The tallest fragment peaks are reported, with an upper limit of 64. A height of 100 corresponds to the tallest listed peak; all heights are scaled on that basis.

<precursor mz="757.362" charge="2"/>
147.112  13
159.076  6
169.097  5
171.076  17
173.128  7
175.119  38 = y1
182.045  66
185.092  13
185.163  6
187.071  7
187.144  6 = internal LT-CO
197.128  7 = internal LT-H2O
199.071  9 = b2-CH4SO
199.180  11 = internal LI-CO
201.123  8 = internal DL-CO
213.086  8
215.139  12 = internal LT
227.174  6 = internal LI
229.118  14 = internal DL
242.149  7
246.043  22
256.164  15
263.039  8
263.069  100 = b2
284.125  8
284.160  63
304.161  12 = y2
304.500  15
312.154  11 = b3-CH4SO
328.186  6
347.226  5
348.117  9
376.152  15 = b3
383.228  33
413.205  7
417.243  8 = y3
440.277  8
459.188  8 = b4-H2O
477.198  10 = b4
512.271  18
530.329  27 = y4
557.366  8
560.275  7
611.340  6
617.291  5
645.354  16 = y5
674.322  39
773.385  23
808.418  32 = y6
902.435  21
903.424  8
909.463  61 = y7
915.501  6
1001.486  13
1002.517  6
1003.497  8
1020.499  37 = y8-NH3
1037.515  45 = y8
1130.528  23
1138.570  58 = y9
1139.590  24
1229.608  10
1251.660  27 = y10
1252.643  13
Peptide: DM[+15.9949]LTQTYDLIER (confidence 99%)
PTMs: oxidation on M2
Matched intensity: 49%
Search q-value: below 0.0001
Organism: Homo sapiens
Precursor neutral mass: 1512.709 Da

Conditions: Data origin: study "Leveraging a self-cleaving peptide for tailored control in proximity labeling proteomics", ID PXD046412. The sample originates from Homo sapiens. The study tests a T2A self-cleaving peptide and a non-cleavable mutant as matched controls for TurboID proximity labeling, so that the protein of interest is present in both experimental and control setups. It is applied to find interactors of the glucocorticoid receptor and the SARS-CoV-2 nucleocapsid and NSP7 proteins in doxycycline-inducible human cells. Experimental condition: material: cells; extract: streptavidin pull-down of biotinylated proteins. The peptides come from proteins digested with trypsin. The spectra were recorded on Q Exactive HF. Fragments with a clear isotope pattern were recalculated as singly charged ions.